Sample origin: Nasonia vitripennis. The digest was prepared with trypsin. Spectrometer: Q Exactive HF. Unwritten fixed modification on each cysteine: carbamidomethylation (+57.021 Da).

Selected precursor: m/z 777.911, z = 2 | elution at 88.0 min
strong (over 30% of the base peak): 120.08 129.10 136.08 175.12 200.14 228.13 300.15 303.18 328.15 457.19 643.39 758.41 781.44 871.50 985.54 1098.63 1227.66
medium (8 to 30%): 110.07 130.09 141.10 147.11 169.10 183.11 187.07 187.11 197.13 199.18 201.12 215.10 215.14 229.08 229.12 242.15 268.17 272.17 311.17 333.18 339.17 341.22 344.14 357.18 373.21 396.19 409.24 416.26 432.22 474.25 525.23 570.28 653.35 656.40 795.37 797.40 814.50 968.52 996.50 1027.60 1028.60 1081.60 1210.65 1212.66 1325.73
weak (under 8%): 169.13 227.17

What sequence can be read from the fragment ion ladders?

Converting the precursor at m/z 777.911 (2+) to neutral mass gives 1553.807 Da.

Beginning at water plus a proton (19.018), read the y ions from the C-terminus:
y1 175.12: +156.10 = R
y2 303.18: +128.06 = Q
y3 416.26: +113.08 = L/I
y5 643.39: +227.13 = possibly A + R, or L/I + N, or Q + V
y6 758.41: +115.02 = D
y7 871.50: +113.09 = L/I
y8 985.54: +114.04 = N
y9 1098.63: +113.09 = L/I
y10 1227.66: +129.03 = E
From the final y ion to the full peptide (MH+): 327.15 = residues not identified by this step

Stepping through the b ions from the N-terminus, beginning from a proton (1.007):
b2 229.08: +228.07 = tentatively N + N
b3 328.15: +99.07 = V
b4 457.19: +129.04 = E
b5 570.28: +113.09 = L/I
b7 797.40: +227.12 = possibly A + R, or L/I + N, or Q + V

The steps fix <gap 228.07>VELNLD<gap 227.13>LQR, where a mass stands for residues that they leave open. Mass does not tell L from I, so L stands for either.

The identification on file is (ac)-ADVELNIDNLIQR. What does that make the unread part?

228.07 Da is (ac)-AD, whose residues add up to 228.075.
227.13 Da is NL, whose residues add up to 227.127.
Total: 1553.805 Da calculated, 1553.807 Da from the precursor.

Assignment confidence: 99%
Peak identities:
m/z 175.12: y1
m/z 303.18: y2
m/z 416.26: y3
m/z 643.39: y5
m/z 758.41: y6
m/z 871.50: y7
m/z 985.54: y8
m/z 1098.63: y9
m/z 1227.66: y10
m/z 229.08: b2
m/z 328.15: b3
m/z 457.19: b4
m/z 570.28: b5
m/z 797.40: b7
m/z 968.52: y8-NH3
m/z 1081.60: y9-NH3
m/z 300.15: a3
m/z 187.11: internal DV-CO
m/z 199.18: internal LI-CO
m/z 201.12: internal VE-CO
m/z 215.10: internal DV
m/z 227.17: internal LI
m/z 229.12: internal VE
m/z 242.15: internal IQ
m/z 339.17: internal ELN-H2O
m/z 344.14: internal DVE
m/z 357.18: internal ELN
Probably co-isolated: NILGFNIPPLTPEK (2+, m/z 776.94): y1 147.11, b2 228.13, b3 341.22, y3 373.21, y4 474.25, y7 781.44, y11 1212.66